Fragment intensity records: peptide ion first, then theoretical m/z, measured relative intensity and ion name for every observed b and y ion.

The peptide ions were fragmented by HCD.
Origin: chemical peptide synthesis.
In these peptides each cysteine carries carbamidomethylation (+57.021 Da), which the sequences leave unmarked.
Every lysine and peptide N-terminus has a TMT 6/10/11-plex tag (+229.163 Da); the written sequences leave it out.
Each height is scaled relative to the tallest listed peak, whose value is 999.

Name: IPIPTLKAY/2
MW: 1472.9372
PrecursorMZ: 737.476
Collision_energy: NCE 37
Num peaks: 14
343.25 789 b1
440.31 80 b2
461.28 50 y6++
553.39 160 b3
610.38 170 y3
611.42 50 b7++
646.94 40 b8++
723.46 110 y4
751.49 20 b5
824.51 60 y5
864.58 20 b6
921.56 999 y6
1034.64 60 y7
1131.70 849 y8

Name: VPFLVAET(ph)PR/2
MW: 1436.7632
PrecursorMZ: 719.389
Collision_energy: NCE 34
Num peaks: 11
175.12 110 y1
272.17 999 y2
329.24 679 b1
426.29 20 b2
453.19 20 y3
573.36 50 b3
686.44 100 b4
785.51 100 b5
856.55 60 b6
985.59 50 b7
1109.54 60 y9

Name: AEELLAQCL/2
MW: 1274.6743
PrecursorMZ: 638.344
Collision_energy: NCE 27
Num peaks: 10
132.10 30 y1
292.13 999 y2
420.19 150 y3
491.23 60 y4
559.29 100 b3
604.31 20 y5
672.38 490 b4
785.46 789 b5
856.50 679 b6
984.56 739 b7

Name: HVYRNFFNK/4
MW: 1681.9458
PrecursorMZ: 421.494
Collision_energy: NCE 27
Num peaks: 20
184.12 80 b1++
245.66 10 y2++
300.51 70 b5+++
349.53 230 b6+++
367.23 270 b1
376.28 420 y1
393.23 20 b4++
398.55 40 b7+++
436.57 80 b8+++
449.75 20 y5++
450.26 280 b5++
466.30 30 b2
490.32 649 y2
523.79 999 b6++
527.80 50 y6++
597.32 280 b7++
609.34 190 y7++
637.39 30 y3
654.35 10 b8++
658.87 60 y8++

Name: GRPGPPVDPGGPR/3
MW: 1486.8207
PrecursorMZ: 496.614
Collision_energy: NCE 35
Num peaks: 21
175.12 60 y1
222.15 30 b2++
242.14 10 y5++
272.17 10 y2
299.19 30 b4++
347.71 30 b5++
386.21 10 y4
396.24 20 b6++
443.29 10 b2
445.77 20 b7++
446.24 30 y9++
483.27 839 y5
503.29 999 b8++
598.29 20 y6
608.84 90 b11++
657.36 10 b12++
697.36 10 y7
794.42 70 y8
891.47 10 y9
1005.57 10 b8
1045.54 10 y11

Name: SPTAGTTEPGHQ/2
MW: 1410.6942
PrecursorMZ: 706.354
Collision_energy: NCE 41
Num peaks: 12
147.08 310 y1
284.14 789 y2
317.20 559 b1
341.16 160 y3
438.21 649 y4
515.30 350 b3
586.34 430 b4
643.36 509 b5
744.41 549 b6
845.46 450 b7
974.50 999 b8
1128.57 420 b10

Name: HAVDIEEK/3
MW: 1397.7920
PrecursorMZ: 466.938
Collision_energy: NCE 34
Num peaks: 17
184.12 30 b1++
219.64 90 b2++
269.17 70 b3++
326.68 969 b4++
367.23 290 b1
376.28 509 y1
383.23 30 b5++
438.27 440 b2
447.75 20 b6++
505.32 709 y2
537.33 180 b3
634.36 629 y3
652.36 999 b4
747.45 90 y4
765.45 90 b5
862.47 100 y5
894.49 20 b6

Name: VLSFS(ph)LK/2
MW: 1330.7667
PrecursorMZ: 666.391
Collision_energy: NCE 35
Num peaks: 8
329.24 999 b1
376.28 569 y1
442.32 539 b2
489.36 549 y2
529.35 300 b3
656.36 30 y3
676.42 120 b4
890.46 30 y5

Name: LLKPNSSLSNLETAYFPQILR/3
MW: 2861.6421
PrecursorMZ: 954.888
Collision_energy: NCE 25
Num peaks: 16
407.30 250 b3++
626.40 500 y5
656.42 250 b8++
699.94 250 b9++
756.96 500 b10++
773.47 500 y6
813.50 999 b11++
878.02 999 b12++
928.55 500 b13++
936.53 749 y7
964.07 749 b14++
1007.57 250 y8
1045.60 749 b15++
1108.61 749 y9
1119.13 749 b16++
1237.66 500 y10

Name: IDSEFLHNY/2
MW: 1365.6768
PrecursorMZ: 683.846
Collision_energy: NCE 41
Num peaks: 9
182.08 30 y1
296.12 20 y2
343.25 80 b1
433.18 50 y3
458.28 220 b2
545.31 130 b3
674.36 999 b4
821.42 899 b5
934.51 280 b6

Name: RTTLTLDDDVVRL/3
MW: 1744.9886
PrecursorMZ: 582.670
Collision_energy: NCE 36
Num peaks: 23
132.10 42 y1
244.16 42 b2++
288.20 42 y2
294.69 128 b3++
351.23 85 b4++
387.27 106 y3
401.75 149 b5++
458.29 149 b6++
486.34 468 y4
515.81 595 b7++
573.32 468 b8++
601.37 298 y5
630.35 85 y11++
630.84 999 b9++
680.37 213 b10++
680.87 170 y12++
716.39 276 y6
729.90 85 b11++
802.50 85 b5
831.42 489 y7
944.50 128 y8
1045.55 149 y9
1260.66 64 b9

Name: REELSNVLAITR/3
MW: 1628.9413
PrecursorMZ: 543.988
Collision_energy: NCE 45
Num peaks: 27
175.12 779 y1
193.64 170 b1++
258.16 160 b2++
276.17 180 y2
322.68 490 b3++
379.22 80 b4++
386.27 60 b1
389.25 180 y3
422.74 180 b5++
460.29 669 y4
479.76 999 b6++
529.30 350 b7++
573.37 559 y5
585.84 140 b8++
621.36 50 b9++
644.36 150 b3
672.44 120 y6
757.44 40 b4
786.48 90 y7
844.47 90 b5
873.52 130 y8
958.52 480 b6
986.60 40 y9
1057.58 90 b7
1115.64 30 y10
1241.71 20 b9
1244.68 30 y11

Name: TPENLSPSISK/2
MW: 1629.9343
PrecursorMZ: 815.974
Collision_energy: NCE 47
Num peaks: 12
331.22 999 b1
376.28 390 y1
428.27 20 b2
463.31 500 y2
557.31 220 b3
576.39 100 y3
663.42 80 y4
671.36 260 b4
760.48 230 y5
784.44 60 b5
847.51 50 y6
871.47 40 b6

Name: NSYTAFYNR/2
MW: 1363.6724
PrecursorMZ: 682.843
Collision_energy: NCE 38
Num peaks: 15
175.12 999 y1
289.16 140 y2
344.21 539 b1
431.25 370 b2
452.23 140 y3
594.31 300 b3
599.29 110 y4
670.33 160 y5
695.36 509 b4
766.39 969 b5
771.38 170 y6
913.46 529 b6
934.44 140 y7
1021.47 200 y8
1076.53 80 b7